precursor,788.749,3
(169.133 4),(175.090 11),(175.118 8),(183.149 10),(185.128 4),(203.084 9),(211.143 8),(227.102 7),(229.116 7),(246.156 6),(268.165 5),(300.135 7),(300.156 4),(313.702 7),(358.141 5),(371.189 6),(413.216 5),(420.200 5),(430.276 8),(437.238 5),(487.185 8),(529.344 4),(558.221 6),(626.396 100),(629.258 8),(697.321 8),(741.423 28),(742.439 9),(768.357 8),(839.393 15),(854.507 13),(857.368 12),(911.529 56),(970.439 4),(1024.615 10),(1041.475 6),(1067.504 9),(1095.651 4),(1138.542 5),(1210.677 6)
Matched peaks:
175.09: a2
175.12: y1
183.15: int(PL-28)
185.13: int(AL)
203.08: b2
211.14: int(PL)
227.10: int(PE)
229.12: int(LD)
246.16: y2
268.17: int(PVA)
300.14: b3
300.16: int(ALD)
313.70: y6(2+)
358.14: int(PEM)
371.19: int(AALD)
413.22: b4
430.28: y4
437.24: int(PLPE)
487.19: int(PEME)
529.34: y5
558.22: int(PEMEA)
626.40: y6
629.26: int(PEMEAA)
697.32: int(PLPEME)
741.42: y7
854.51: y8
911.53: y9
970.44: b9
1024.62: y10
1041.48: b10
1095.65: y11
1210.68: y12
Candidate peptides:
1) AMPLPEMEAALDALGLDPVALAR, probability 99%
Molecular formula: C104H174N26O32S2; Theoretical neutral mass: 2363.2229 Da; Explained intensity: 85%; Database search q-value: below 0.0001; Protein: Transcriptional regulator, putative (SPO1022, Q5LUN1); Order not shown by the fragments: A1-M2, P5-A9, A20-L21

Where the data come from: Organisms in this study: Alteromonas macleodii and Ruegeria pomeroyi DSS-3. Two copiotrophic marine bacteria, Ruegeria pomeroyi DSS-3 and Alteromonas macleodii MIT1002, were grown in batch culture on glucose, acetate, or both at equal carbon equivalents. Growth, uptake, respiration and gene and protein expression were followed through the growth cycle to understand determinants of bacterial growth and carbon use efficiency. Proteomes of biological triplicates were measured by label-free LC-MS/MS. Experimental condition: strain: DSS-3; material: cells; medium: glucose + acetate. Cleaved with trypsin. Data acquired on Orbitrap Fusion.